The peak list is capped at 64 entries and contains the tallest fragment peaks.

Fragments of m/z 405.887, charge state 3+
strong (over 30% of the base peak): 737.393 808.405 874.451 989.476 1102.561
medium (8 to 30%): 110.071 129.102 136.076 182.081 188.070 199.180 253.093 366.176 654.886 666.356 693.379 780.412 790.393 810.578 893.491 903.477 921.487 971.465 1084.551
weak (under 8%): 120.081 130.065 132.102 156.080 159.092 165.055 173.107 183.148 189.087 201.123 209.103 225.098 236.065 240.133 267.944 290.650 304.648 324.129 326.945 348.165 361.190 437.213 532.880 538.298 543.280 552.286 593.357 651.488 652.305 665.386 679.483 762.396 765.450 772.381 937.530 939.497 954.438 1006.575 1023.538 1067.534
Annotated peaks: imm(H) (110.071); imm(Y) (136.076); y1 (182.081); a2 (199.180); int. SL (201.123); int. HA (209.103); int. DH-CO (225.098); b4^2 (240.133); int. DH (253.093); int. DHA (324.129); int. LDH (366.176); int. LDHA (437.213); y4 (538.298); y5 (666.356); y6 (737.393); y7 (874.451); a8 (893.491); b8-H2O (903.477); b8 (921.487); y8-H2O (971.465); y8 (989.476); y9-H2O (1084.551); y9 (1102.561)
Possible identities:
* LLDHAQRSLY (0.99)
Elemental formula: C54H86N16O16 | Explained intensity: 66% | Cleavages seen: 8 of 9 | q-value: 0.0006 | Protein match: Zinc finger protein 77 (ZNF77, Q15935) | Protein positions: 20-29

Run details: Source species: Homo sapiens. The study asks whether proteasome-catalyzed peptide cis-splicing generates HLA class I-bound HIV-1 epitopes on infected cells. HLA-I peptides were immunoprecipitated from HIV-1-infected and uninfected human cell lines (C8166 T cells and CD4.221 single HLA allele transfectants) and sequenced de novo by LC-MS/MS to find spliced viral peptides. Note that the peptides were measured with no protease digestion. MS/MS acquired on Orbitrap Fusion Lumos.